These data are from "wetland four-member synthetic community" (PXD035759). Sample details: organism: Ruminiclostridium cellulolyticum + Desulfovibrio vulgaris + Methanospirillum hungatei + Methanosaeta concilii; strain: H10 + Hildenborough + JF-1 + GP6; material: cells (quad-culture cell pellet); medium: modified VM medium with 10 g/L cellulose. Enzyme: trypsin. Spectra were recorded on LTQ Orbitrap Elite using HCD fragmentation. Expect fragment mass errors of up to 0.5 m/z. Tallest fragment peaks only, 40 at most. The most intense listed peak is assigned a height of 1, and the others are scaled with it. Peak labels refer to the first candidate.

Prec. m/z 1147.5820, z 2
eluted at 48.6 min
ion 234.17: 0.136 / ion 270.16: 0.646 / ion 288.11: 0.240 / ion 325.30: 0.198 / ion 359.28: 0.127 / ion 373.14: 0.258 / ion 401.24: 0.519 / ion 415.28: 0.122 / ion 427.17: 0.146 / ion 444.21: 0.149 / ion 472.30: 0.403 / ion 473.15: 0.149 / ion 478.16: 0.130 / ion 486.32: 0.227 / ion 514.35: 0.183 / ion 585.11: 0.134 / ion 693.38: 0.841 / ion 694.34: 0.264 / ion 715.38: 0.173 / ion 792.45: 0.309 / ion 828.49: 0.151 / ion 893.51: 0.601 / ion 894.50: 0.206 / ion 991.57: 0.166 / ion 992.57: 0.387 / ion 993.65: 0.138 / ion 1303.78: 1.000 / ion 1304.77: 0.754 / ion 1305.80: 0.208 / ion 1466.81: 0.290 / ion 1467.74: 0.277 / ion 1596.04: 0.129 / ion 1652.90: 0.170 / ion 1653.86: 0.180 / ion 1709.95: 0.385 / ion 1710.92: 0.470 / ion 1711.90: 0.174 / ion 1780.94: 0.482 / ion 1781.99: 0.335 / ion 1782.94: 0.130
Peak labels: y2 = 234.17, y7 = 693.38, y8 = 792.45, y9 = 893.51, y10 = 992.57, y13 = 1303.78, y14 = 1466.81, y16 = 1652.90, y17 = 1709.95, y18 = 1780.94, b3 = 270.16, b4 = 401.24, b5 = 514.35, b9 = 828.49, b10 = 991.57, a4 = 373.14, a5 = 486.32, y7 isotope = 694.34, y9 isotope = 894.50, y10 isotope = 993.65, y13 isotope = 1304.77, y14 isotope = 1467.74, y16 isotope = 1653.86, y17 isotope = 1710.92, y18 isotope = 1781.99
Candidate: IGVMIAGGEYPDVVTVGSDTVSK
Posterior probability: 0.99
Chemical formula: C100H164N24O35S
Error: -0.7 ppm
Explained intensity: 78%
Bond coverage: 12 of 22
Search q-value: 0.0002
Taxon: Ruminiclostridium cellulolyticum
Measured neutral mass: 2293.149 Da
Stretches of unproven order: I1-V3, G8-E9, P11-V13, G17-V21, S22-K23